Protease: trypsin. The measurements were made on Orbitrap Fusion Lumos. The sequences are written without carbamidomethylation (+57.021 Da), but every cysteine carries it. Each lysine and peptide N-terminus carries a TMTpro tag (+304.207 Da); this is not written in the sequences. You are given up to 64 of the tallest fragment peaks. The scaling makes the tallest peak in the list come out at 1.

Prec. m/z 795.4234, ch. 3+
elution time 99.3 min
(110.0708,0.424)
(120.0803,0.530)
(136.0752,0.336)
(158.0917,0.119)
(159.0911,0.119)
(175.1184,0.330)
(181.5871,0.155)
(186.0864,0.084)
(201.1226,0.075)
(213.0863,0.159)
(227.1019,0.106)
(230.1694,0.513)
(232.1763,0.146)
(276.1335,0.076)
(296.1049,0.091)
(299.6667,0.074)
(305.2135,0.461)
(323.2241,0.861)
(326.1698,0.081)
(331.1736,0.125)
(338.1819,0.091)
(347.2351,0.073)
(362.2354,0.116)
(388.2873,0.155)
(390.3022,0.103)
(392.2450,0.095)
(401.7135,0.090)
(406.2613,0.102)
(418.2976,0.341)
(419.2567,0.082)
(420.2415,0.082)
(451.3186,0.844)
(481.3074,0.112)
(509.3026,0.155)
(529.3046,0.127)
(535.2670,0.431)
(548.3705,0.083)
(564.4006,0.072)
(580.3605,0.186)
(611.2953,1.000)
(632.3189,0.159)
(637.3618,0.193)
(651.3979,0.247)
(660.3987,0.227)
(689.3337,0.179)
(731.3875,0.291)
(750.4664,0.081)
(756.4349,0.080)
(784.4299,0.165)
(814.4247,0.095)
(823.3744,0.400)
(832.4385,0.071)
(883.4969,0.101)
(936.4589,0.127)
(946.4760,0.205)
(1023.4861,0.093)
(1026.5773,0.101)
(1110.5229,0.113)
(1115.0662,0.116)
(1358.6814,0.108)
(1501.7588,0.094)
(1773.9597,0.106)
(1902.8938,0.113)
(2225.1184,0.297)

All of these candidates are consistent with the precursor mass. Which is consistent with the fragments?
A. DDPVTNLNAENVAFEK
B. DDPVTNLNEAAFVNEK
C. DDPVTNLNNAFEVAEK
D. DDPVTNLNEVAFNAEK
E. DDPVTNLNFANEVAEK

C, peptide DDPVTNLNNAFEVAEK. b and y ions matched: 8 for A, 8 for B, 12 for C, 9 for D and 10 for E.

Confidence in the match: 0.99
Ion assignments: {"y1": 451.3186, "y2": 580.3605, "y3": 651.3979, "y4": 750.4664, "y6": 1026.5773, "b1": 420.2415, "b2": 535.2670, "b3": 632.3189, "b4": 731.3875, "b5": 832.4385, "b6": 946.4760, "b10": 1358.6814, "b5-H2O": 814.4247, "a1": 392.2450, "imm. F": 120.0803, "tag ion": 305.2135}